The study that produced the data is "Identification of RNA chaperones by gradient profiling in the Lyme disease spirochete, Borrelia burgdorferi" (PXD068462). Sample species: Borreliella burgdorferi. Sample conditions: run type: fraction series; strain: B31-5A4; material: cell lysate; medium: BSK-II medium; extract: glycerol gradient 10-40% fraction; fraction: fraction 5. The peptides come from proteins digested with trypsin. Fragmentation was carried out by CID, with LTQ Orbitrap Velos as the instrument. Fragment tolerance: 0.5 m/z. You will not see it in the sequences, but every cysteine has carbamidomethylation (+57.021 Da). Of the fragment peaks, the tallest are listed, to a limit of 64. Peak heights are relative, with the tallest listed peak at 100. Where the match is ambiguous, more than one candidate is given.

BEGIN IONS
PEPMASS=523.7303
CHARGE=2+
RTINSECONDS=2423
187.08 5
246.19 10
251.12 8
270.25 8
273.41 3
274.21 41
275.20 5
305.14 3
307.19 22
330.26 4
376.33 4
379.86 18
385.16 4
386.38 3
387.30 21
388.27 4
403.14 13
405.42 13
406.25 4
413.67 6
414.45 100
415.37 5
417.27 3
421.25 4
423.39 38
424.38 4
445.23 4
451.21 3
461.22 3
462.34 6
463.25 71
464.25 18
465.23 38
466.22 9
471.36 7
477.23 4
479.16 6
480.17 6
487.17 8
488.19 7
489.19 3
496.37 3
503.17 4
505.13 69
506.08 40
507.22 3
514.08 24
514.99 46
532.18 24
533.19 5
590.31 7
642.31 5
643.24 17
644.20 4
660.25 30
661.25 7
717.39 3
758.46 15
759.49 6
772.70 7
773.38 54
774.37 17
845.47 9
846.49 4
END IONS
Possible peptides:
- SWIQN(deam)SHSS - 98%
Mods: deamidation on N5
Molecular formula: C44H63N13O17
Theoretical neutral mass: 1045.4465 Da
Precursor mass error: -0.4 ppm
Intensity explained: 31%
Cleavages seen: 5 of 8
Source protein: Glycerol kinase (glpK, O51257)
Location: 493-501
Organism: Borreliella burgdorferi
Order not shown by the fragments: S1-W2, H7-S9
Fragment assignments:
m/z 773.38: y7
m/z 514.99: precursor-H2O 2+
m/z 274.21: b2
m/z 660.25: y6
m/z 532.18: y5
m/z 387.30: b3
m/z 643.24: y6-NH3
m/z 774.37: y7 isotope
m/z 246.19: a2
m/z 661.25: y6 isotope
m/z 533.19: y5 isotope
m/z 642.31: y6-H2O
m/z 644.20: y6-NH3 isotope
m/z 330.26: y3
m/z 388.27: b3 isotope
m/z 717.39: b6
m/z 417.27: y4